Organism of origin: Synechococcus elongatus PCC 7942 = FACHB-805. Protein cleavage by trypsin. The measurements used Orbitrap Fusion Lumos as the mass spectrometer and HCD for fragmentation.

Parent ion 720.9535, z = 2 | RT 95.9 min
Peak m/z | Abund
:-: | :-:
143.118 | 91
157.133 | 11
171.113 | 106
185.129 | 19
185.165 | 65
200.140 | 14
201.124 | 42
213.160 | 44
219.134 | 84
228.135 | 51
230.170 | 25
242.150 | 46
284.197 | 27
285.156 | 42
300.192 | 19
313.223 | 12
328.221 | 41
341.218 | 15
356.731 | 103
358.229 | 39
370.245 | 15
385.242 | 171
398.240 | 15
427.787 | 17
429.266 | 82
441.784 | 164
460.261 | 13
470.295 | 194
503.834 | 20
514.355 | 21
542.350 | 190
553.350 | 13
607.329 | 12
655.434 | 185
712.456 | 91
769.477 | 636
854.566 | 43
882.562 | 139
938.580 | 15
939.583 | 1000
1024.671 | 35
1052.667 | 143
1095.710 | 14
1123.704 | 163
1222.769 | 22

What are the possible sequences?
[+229.1629]-QAILGGLGLAVLS
Probability correct: 0.99
Other contenders: n/a

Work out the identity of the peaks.
143.118	int. LG-CO
157.133	int. AI-CO
171.113	int. LG
185.129	int. AI
185.165	int. VL-CO
201.124	y(2)-H2O
213.160	int. VL
219.134	y(2)
228.135	int. LGG
230.170	whole tag
242.150	int. GLA
284.197	int. ILG
285.156	int. GGLG
300.192	y(3)-H2O
341.218	int. ILGG
358.229	b(1)
429.266	b(2)
514.355	a(3)
542.350	b(3)
655.434	b(4)
712.456	b(5)
769.477	b(6)
854.566	a(7)
882.562	b(7)
939.583	b(8)
1024.671	a(9)
1052.667	b(9)
1095.710	a(10)
1123.704	b(10)
1222.769	b(11)

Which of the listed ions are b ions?
b1, b2, b3, b4, b5, b6, b7, b8, b9, b10 and b11.

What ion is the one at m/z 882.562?
The peak at m/z 882.562 is assigned to b(7), which represents the first 7 residues (QAILGGL), charge 1+.